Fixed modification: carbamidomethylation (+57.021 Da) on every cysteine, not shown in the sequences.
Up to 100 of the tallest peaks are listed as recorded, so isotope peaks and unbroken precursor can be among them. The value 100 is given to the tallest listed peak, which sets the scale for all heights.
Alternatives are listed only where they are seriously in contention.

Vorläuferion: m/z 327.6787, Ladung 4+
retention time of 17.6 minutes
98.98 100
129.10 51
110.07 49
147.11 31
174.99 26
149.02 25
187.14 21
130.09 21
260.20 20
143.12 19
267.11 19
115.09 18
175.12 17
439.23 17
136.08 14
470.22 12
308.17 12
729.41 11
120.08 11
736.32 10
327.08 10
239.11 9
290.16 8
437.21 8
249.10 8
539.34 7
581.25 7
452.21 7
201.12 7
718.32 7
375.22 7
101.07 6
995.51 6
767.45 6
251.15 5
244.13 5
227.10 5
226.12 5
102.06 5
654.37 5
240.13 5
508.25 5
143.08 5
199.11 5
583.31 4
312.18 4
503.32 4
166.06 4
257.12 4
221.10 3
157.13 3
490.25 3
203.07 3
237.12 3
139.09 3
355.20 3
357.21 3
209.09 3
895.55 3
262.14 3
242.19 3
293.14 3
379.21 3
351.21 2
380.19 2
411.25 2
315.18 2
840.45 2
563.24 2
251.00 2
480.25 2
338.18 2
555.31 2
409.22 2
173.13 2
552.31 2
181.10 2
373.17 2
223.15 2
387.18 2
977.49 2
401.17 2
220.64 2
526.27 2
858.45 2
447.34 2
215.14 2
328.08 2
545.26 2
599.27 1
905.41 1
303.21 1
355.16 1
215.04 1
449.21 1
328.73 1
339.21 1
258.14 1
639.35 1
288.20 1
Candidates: {"AAGIHEPEKDIK": "99%"}
Mods: none
Formula: C57H94N16O19
Theoretical neutral mass: 1306.6881 Da
Error: -1.8 ppm
Share of listed intensity explained: 36%
Bond coverage: 7 of 11
Source protein: Metallo-beta-lactamase domain-containing protein 1 (A0A5K4F0M2)
Position in protein: 58-69
Stretches of unproven order: G3-I4, H5-E6, P7-E8
Labelled peaks:
ion	m/z
immonium E	102.06
immonium H	110.07
a2	115.09
y1-H2O	129.10
y1-NH3	130.09
b2	143.08
y1	147.11
y2-H2O	242.19
y2	260.20
y5-NH3++	308.17
internal EKD-H2O	355.16
internal PEK	355.20
y3-H2O	357.21
internal EKD	373.17
y3	375.22
internal AGIH	379.21
internal IHE	380.19
internal GIHE	437.21
internal PEKD	470.22
y4	503.32
y10++	583.31
y6	729.41
y7-H2O	840.45
y8	995.51

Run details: Species of origin: Schistosoma mansoni. Proteolytic enzyme: trypsin.